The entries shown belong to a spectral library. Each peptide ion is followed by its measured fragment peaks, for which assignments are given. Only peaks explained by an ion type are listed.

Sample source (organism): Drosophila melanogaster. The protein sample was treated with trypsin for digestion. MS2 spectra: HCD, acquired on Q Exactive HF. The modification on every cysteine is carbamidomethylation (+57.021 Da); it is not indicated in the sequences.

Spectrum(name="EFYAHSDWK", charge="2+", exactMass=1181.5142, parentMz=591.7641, peaks=[(84.08, 16, "imm K-NH3"), (102.06, 5, "a1"), (110.07, 100, "imm H"), (120.08, 7, "imm F"), (129.10, 14, "y1-H2O"), (130.09, 7, "y1-NH3"), (136.08, 32, "imm Y"), (147.11, 17, "y1"), (159.09, 5, "imm W"), (249.12, 29, "a2"), (277.12, 6, "b2"), (333.19, 32, "y2"), (340.13, 13, "int HSD"), (440.19, 3, "b3"), (535.25, 3, "y4"), (672.31, 11, "y5"), (743.35, 13, "y6"), (832.33, 4, "b7-H2O"), (906.41, 5, "y7")])
Posterior probability: 0.99

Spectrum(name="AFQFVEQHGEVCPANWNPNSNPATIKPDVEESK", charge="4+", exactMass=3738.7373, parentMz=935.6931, peaks=[(273.13, 4, "int NW-CO"), (276.13, 12, "int FQ"), (283.14, 24, "int PAN"), (299.14, 4, "int PNS"), (301.13, 17, "int NW"), (329.13, 9, "int CPA"), (345.18, 7, "y3-H2O"), (347.17, 22, "b3"), (363.19, 9, "y3"), (395.17, 8, "int EQH"), (413.18, 19, "int NPNS"), (415.17, 4, "int NWN"), (443.17, 3, "int CPAN"), (452.19, 6, "int EQHG"), (466.24, 7, "y8^2"), (469.22, 12, "int PANW"), (492.23, 10, "y4"), (494.24, 18, "b4"), (570.24, 3, "int PDVEE"), (575.96, 7, "y16^3"), (583.26, 15, "int PANWN"), (591.30, 18, "y5"), (593.31, 9, "b5"), (657.36, 13, "y12^2"), (706.32, 4, "y6"), (714.37, 3, "y13^2"), (757.89, 6, "y14^2"), (758.39, 6, "y14^2 iso1"), (770.05, 3, "y21^3"), (770.38, 8, "y21^3 iso1"), (785.37, 6, "y7-H2O"), (803.38, 85, "y7"), (814.91, 6, "y15^2"), (854.43, 6, "y16-H2O^2"), (854.93, 15, "y16-NH3^2"), (863.44, 100, "y16^2"), (911.94, 10, "y17-NH3^2"), (920.46, 27, "y17^2"), (931.48, 41, "y8"), (987.47, 7, "b8"), (1013.50, 12, "y18^2"), (1044.54, 18, "y9"), (1070.52, 13, "y19^2"), (1145.59, 21, "y10"), (1146.06, 7, "y21-NH3^2"), (1146.57, 12, "y21-NH3^2 iso1"), (1154.58, 18, "y21^2"), (1173.54, 33, "b10"), (1216.62, 3, "y11"), (1254.57, 3, "b11-H2O"), (1272.60, 46, "b11"), (1295.67, 4, "y12-H2O"), (1313.70, 54, "y12"), (1404.63, 7, "a12"), (1410.72, 4, "y13-NH3"), (1415.60, 3, "b12-NH3"), (1427.73, 6, "y13"), (1432.63, 41, "b12"), (1514.76, 7, "y14"), (1600.70, 8, "b14"), (1714.76, 10, "b15"), (1725.86, 20, "y16")])
Posterior probability: 0.99

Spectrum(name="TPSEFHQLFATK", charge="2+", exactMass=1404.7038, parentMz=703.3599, peaks=[(120.08, 23, "imm F"), (129.10, 93, "y1-H2O"), (130.09, 75, "y1-NH3"), (147.11, 100, "y1"), (171.11, 81, "a2"), (199.11, 27, "b2"), (248.16, 97, "y2"), (314.13, 17, "int PSE"), (319.20, 55, "y3"), (414.19, 24, "b7^2"), (415.18, 19, "b4"), (652.84, 89, "y11^2"), (690.38, 19, "y6-NH3"), (694.85, 23, "precursor-NH3^2"), (707.41, 21, "y6"), (827.37, 26, "b7"), (844.47, 85, "y7"), (991.53, 30, "y8"), (1207.61, 75, "y10")])
Posterior probability: 0.99